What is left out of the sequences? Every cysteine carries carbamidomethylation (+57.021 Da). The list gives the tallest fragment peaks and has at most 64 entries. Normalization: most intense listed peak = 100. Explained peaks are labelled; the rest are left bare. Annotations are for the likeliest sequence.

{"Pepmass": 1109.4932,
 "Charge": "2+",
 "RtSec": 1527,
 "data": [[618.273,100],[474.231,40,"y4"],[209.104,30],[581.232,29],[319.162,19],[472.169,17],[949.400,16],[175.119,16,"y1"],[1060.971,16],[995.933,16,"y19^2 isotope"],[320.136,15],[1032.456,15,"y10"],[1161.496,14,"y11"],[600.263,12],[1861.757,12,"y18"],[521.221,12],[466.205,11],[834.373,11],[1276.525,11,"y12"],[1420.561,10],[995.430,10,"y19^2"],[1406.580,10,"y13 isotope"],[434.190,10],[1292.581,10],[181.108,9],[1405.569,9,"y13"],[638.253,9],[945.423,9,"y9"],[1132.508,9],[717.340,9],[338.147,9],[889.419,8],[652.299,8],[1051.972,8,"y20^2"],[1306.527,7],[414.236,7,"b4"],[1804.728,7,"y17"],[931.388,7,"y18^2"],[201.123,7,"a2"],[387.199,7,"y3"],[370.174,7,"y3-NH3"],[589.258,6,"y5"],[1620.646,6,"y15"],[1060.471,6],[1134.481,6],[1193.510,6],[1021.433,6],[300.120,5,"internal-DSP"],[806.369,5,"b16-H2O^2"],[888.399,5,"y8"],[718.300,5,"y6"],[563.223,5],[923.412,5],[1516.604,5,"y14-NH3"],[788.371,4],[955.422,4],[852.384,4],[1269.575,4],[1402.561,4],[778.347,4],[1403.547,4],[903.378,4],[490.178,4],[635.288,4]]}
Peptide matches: {"DLKGPSSQEDESGGLEDSPDR": 0.99}
Modifications: none; Chemical formula: C88H140N26O41; Matched intensity: 35%; Bond coverage: 16 of 20; From protein: Band 4.1-like protein 1 (Epb41l1, Q9Z2H5); Position in protein: 660-680; Neutral mass: 2216.972 Da; Residues whose order the peaks leave open: P5-S6, S7-Q8, G14-L15, P19-D20

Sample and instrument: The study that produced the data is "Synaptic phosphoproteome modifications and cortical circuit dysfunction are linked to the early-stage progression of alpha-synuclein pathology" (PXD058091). organism=Mus musculus. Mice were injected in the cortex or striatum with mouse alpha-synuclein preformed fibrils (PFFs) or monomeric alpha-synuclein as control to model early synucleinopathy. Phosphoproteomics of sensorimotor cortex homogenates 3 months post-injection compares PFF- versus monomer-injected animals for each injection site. Proteolysis was carried out with trypsin. Recorded with HCD fragmentation (instrument: Orbitrap Fusion Lumos).